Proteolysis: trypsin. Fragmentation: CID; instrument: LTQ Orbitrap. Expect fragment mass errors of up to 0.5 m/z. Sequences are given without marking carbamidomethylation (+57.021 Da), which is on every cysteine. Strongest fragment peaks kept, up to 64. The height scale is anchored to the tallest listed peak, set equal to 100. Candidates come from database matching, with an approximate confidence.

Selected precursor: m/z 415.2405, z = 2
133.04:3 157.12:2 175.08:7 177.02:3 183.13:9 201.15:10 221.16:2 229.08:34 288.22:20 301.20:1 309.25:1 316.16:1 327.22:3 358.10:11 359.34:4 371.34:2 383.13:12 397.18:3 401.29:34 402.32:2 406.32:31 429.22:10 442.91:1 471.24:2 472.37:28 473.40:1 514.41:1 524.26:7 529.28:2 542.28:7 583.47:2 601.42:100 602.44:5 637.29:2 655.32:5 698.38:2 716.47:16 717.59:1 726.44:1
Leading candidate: LDEAILR
Certainty: almost certain, 98%
Formula: C36H64N10O12 | Intensity explained: 88% | Bonds covered: 6 of 6 | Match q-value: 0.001 | Measured neutral mass: 828.466 Da
Labelled peaks:
601.42,y5
229.08,b2
401.29,y3
406.32,prec-H2O 2+
472.37,y4
288.22,y2
716.47,y6
383.13,y3-H2O
358.10,b3
201.15,a2
429.22,b4
524.26,b5-H2O
175.08,y1
542.28,b5
655.32,b6
602.44,y5 isotope
637.29,b6-H2O
402.32,y3 isotope
473.40,y4 isotope
717.59,y6 isotope